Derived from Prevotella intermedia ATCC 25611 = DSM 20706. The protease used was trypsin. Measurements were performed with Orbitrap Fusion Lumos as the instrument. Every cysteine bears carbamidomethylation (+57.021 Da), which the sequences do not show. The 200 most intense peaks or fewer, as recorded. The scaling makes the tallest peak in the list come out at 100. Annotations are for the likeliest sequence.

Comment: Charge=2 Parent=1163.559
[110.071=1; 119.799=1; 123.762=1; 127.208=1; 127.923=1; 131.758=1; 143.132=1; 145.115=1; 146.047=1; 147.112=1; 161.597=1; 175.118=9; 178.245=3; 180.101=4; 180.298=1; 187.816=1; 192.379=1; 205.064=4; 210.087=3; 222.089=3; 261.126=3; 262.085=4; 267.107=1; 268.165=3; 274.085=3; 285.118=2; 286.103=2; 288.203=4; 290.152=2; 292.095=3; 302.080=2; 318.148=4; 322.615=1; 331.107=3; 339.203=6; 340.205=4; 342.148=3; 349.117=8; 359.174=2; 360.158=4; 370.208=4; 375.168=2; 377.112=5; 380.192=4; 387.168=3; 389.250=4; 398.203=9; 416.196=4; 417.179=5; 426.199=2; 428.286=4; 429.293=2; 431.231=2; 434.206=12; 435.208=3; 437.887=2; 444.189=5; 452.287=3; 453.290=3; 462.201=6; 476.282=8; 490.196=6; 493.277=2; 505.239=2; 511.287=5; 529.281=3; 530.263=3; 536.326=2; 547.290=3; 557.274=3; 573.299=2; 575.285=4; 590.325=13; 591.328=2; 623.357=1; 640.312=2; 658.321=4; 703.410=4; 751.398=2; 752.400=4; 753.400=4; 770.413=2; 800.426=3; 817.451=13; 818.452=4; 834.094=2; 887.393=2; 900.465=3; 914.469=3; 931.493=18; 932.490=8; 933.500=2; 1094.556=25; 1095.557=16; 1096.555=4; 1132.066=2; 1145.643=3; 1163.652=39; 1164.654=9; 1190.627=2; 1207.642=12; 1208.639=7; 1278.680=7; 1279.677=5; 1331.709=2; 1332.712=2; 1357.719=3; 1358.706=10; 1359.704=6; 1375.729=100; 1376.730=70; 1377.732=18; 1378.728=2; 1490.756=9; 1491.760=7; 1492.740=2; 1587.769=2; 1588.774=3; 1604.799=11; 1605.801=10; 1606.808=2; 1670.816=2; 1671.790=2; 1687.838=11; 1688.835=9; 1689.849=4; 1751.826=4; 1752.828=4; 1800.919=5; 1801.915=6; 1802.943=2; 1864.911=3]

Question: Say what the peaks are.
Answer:
175.118	y1
288.203	y2
389.250	y3
476.282	y4
590.325	y5
703.410	y6
817.451	y7
931.493	y8
1094.556	y9
1207.642	y10
1278.680	y11
1375.729	y12
1490.756	y13
1604.799	y14
1751.826	y15
1864.911	y16
292.095	b3
349.117	b4
462.201	b5
575.285	b6
573.299	y5-NH3
800.426	y7-NH3
914.469	y8-NH3
1357.719	y12-H2O
1358.706	y12-NH3
1587.769	y14-NH3
1687.838	y15-CH4SO
1800.919	y16-CH4SO
274.085	b3-H2O
285.118	b4-CH4SO
331.107	b4-H2O
398.203	b5-CH4SO
444.189	b5-H2O
511.287	b6-CH4SO
557.274	b6-H2O
658.321	b7-CH4SO
887.393	b9-CH4SO
434.206	a5
547.290	a6
205.064	M[Oxidation]G internal
261.126	LM[Oxidation] internal
262.085	M[Oxidation]N internal
318.148	M[Oxidation]GL internal
375.168	LM[Oxidation]N internal
377.112	M[Oxidation]ND internal
431.231	M[Oxidation]GLL internal
490.196	LM[Oxidation]ND internal
505.239	LYNN internal
435.208	a5 isotope
591.328	y5 isotope
818.452	y7 isotope
932.490	y8 isotope
933.500	y8 2nd isotope
1095.557	y9 isotope
1096.555	y9 2nd isotope
1208.639	y10 isotope
1279.677	y11 isotope
1359.704	y12-NH3 isotope
1376.730	y12 isotope
1377.732	y12 2nd isotope
1378.728	y12 3rd isotope
1491.760	y13 isotope
1588.774	y14-NH3 isotope
1605.801	y14 isotope
1606.808	y14 2nd isotope
1688.835	y15-CH4SO isotope
1689.849	y15-CH4SO 2nd isotope
1752.828	y15 isotope
1801.915	y16-CH4SO isotope

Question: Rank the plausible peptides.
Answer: GSM[Oxidation]GLLM[Oxidation]NDPALYNNLNSTLR
Estimated probability: 99%

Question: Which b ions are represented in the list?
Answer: b3, b4, b5 and b6.

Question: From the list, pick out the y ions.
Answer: y1, y2, y3, y4, y5, y6, y7, y8, y9, y10, y11, y12, y13, y14, y15 and y16.